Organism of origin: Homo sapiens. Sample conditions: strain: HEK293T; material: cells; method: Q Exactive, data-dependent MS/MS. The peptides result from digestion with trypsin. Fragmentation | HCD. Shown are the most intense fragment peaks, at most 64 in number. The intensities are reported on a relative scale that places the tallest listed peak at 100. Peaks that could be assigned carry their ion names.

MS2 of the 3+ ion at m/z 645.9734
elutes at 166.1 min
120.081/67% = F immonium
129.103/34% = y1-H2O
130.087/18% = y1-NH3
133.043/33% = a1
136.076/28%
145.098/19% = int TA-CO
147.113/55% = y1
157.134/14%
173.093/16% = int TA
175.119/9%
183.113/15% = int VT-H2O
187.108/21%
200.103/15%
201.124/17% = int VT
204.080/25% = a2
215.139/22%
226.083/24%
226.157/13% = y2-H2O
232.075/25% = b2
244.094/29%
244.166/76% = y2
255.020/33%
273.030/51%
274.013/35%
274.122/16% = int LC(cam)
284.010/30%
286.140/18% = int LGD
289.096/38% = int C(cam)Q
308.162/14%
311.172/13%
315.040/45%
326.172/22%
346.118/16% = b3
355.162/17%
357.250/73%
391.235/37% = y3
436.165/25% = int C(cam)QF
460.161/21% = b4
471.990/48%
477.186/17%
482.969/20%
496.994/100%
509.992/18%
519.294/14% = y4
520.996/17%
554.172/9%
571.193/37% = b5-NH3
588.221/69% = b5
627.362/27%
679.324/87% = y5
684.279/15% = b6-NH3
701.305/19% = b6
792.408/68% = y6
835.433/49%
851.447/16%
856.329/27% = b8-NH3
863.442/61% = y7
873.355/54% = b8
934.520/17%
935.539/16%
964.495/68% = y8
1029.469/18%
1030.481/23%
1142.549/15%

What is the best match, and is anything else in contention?
#1 C(cam)ANNQLGDVTALC(cam)QFPK [high]

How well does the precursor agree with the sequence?
With a calculated m/z of 645.9732, the error comes to +0.3 ppm.